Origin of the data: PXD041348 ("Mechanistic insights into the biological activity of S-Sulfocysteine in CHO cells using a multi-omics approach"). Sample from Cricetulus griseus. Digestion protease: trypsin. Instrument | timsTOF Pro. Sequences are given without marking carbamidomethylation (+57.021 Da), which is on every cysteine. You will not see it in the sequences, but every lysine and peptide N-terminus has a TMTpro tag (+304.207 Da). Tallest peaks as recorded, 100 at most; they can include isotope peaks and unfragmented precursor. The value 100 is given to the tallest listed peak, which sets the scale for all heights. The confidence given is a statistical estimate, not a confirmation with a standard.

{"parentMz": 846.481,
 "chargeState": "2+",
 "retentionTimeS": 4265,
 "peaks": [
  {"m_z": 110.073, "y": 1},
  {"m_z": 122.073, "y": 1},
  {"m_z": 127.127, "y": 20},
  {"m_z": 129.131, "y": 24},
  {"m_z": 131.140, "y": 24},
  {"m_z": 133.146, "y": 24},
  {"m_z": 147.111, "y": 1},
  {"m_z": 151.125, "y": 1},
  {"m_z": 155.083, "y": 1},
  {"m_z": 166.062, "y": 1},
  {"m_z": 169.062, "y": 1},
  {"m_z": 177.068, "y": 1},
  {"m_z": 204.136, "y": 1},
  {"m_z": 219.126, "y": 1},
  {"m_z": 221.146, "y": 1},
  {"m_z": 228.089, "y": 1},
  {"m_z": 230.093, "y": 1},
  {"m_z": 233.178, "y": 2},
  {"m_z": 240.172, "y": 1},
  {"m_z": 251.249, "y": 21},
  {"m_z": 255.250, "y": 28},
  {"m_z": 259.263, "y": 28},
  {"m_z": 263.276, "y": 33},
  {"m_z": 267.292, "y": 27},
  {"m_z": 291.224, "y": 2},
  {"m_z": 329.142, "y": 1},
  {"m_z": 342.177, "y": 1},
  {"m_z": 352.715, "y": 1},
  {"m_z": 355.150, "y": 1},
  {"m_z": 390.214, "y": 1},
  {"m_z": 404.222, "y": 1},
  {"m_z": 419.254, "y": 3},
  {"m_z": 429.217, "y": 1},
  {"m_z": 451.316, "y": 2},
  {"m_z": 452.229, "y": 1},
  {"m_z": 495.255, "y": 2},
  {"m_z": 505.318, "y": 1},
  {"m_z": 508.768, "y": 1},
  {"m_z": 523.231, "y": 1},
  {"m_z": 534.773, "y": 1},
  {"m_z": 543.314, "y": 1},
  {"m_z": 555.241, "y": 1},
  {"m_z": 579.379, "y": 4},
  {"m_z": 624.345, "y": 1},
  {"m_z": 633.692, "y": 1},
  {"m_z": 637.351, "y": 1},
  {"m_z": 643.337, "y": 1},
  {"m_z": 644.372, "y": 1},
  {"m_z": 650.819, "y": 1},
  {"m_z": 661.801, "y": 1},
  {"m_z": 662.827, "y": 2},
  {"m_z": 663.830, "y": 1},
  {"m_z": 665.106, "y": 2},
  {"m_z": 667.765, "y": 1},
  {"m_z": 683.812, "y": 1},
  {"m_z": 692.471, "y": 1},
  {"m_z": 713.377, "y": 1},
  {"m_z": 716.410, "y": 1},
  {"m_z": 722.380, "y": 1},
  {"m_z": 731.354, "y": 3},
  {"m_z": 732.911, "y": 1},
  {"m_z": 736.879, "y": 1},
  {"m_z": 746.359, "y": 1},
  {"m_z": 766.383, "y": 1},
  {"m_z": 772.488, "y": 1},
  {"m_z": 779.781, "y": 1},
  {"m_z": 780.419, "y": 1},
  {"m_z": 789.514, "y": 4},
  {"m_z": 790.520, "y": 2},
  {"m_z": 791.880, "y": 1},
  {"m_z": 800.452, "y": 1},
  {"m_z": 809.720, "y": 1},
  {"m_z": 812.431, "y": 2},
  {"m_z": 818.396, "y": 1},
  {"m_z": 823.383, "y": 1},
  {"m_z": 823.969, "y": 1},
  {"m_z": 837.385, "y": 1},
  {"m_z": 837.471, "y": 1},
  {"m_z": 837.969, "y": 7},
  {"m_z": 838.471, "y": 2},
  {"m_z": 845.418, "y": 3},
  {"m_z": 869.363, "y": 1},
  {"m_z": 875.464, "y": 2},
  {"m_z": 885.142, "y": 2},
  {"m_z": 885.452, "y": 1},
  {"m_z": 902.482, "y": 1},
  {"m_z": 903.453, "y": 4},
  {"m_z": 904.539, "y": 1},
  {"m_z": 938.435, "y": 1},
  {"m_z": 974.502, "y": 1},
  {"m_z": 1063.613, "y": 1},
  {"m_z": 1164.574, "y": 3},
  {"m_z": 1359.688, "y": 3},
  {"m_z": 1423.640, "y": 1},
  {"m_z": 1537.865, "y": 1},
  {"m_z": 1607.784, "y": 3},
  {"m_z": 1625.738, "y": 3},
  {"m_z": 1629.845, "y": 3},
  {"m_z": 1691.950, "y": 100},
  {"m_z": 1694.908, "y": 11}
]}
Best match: NPNGTDPIQK
Confidence: 90%
PTMs: only the fixed ones; Monoisotopic mass: 1690.9499 Da; Intensity explained: 48%; Backbone bonds with an ion: 6 of 9; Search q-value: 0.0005
Annotation:
127.127 tag reporter
129.131 tag reporter
131.140 tag reporter
133.146 tag reporter
419.254 b1
451.316 y1
579.379 y2
637.351 y9²⁺
692.471 y3
772.488 y4-NH3
789.514 y4
790.520 y4 isotope
837.471 prec-H2O²⁺
837.969 prec-NH3²⁺
838.471 prec-NH3²⁺ isotope
885.452 b6-H2O
903.453 b6
904.539 y5
1691.950 prec